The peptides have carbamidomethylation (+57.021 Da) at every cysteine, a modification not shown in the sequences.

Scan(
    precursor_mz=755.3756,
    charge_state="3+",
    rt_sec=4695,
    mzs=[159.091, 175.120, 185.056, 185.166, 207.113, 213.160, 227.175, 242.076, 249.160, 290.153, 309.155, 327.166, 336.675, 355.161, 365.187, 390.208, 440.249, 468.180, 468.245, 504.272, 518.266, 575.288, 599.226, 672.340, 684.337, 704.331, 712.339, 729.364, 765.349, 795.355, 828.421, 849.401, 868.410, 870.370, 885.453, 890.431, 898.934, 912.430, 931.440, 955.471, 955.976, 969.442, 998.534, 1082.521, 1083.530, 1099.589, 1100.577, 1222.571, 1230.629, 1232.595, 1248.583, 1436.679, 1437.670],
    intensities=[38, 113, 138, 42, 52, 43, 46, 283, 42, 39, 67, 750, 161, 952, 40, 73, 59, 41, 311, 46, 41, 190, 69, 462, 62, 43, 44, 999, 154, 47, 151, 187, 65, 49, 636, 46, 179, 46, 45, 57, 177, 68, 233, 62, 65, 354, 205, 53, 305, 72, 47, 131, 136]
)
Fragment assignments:
- y1, 175.120
- y3, 390.208
- y4, 518.266
- y5, 575.288
- y6, 672.340
- y6^2, 336.675
- y7, 729.364
- y7^2, 365.187
- y8, 828.421
- y9, 885.453
- y10, 998.534
- y11, 1099.589
- y12, 1230.629
- y13^2, 684.337
- y16^2, 849.401
- y17^2, 898.934
- y18^2, 955.471
- b2, 185.056
- b3, 242.076
- b4, 355.161
- b5, 468.245
- b14, 1436.679
- y7-NH3, 712.339
- y17-NH3^2, 890.431
- b12-H2O, 1248.583
- a4, 327.166
- a5, 440.249
- IV-CO internal, 185.166
- IV internal, 213.160
- II internal, 227.175
- TNDH internal, 468.180
Peptide: SN(-nh3)GIIVTNDHMTLGVGPGQTNR
Estimated confidence: more likely than not, 70%
Competing matches: anything else (less likely, 30%)
Observed mass: 2263.105 Da

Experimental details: In terms of species, the sample is from Streptococcus mutans serotype C. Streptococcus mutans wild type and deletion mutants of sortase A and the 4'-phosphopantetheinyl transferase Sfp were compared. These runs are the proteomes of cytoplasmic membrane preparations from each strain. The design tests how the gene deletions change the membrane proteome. Experimental condition: material: cytoplasmic membrane; medium: Terleckyj defined medium; genotype: srtA deletion. Protease used: trypsin. Measured on Q Exactive HF.